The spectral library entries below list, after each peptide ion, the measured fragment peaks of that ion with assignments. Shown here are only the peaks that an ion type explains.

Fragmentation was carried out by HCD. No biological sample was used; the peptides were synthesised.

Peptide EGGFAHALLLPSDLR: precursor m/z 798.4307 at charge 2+
110.071 -> 11 <immonium H>
120.081 -> 5 <immonium F>
175.119 -> 9 <y1>
181.109 -> 3 <internal AH-CO>
209.103 -> 10 <internal AH>
244.093 -> 3 <b3>
271.176 -> 2 <y2-NH3>
280.140 -> 3 <internal AHA>
288.203 -> 100 <y2>
300.119 -> 2 <internal PSD>
322.187 -> 3 <internal HAL>
333.156 -> 2 <internal GGFA>
363.166 -> 6 <a4>
373.150 -> 4 <b4-H2O>
391.160 -> 3 <b4>
413.200 -> 2 <internal LPSD>
434.204 -> 4 <a5>
435.271 -> 3 <internal HALL>
444.186 -> 3 <b5-H2O>
462.199 -> 4 <b5>
490.261 -> 2 <y4>
567.835 -> 27 <y10^2+>
570.289 -> 6 <y5-NH3>
571.263 -> 15 <a6>
581.247 -> 11 <b6-H2O>
587.315 -> 63 <y5>
599.257 -> 30 <b6>
603.354 -> 6 <y11^2+>
642.300 -> 10 <a7>
652.284 -> 11 <b7-H2O>
670.294 -> 35 <b7>
676.889 -> 2 <y12^2+>
700.399 -> 37 <y6>
705.398 -> 4 <y13^2+>
733.912 -> 7 <y14^2+>
755.383 -> 5 <a8>
765.367 -> 8 <b8-H2O>
783.379 -> 27 <b8>
789.426 -> 52 <p-H2O^2+>
813.483 -> 39 <y7>
868.469 -> 3 <a9>
878.451 -> 8 <b9-H2O>
896.463 -> 26 <b9>
926.567 -> 45 <y8>
981.557 -> 2 <a10>
991.536 -> 5 <b10-H2O>
997.604 -> 52 <y9>
1009.547 -> 23 <b10>
1134.663 -> 20 <y10>
1205.702 -> 6 <y11>
1290.646 -> 3 <b13-H2O>
1308.659 -> 11 <b13>
Assignment confidence: firm, 99%

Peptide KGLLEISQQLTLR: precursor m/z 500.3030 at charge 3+
171.113 -> 14 <internal GL>
175.119 -> 18 <y1>
199.181 -> 9 <internal LL-CO>
216.098 -> 16 <internal SQ>
227.176 -> 8 <internal LL>
288.203 -> 16 <y2>
306.694 -> 10 <y5-H2O^2+>
315.700 -> 7 <y5^2+>
370.723 -> 13 <y6-H2O^2+>
371.228 -> 15 <b7^2+>
389.250 -> 83 <y3>
412.291 -> 14 <b4>
414.732 -> 16 <y7-NH3^2+>
423.245 -> 7 <y7^2+>
426.254 -> 15 <b8-H2O^2+>
435.259 -> 8 <b8^2+>
502.335 -> 100 <y4>
541.334 -> 67 <b5>
613.366 -> 16 <y5-NH3>
630.393 -> 78 <y5>
654.418 -> 74 <b6>
723.441 -> 19 <b7-H2O>
741.451 -> 31 <b7>
758.455 -> 16 <y6>
828.461 -> 8 <y7-NH3>
845.486 -> 7 <y7>
869.506 -> 24 <b8>
997.567 -> 19 <b9>
Assignment confidence: firm, 99%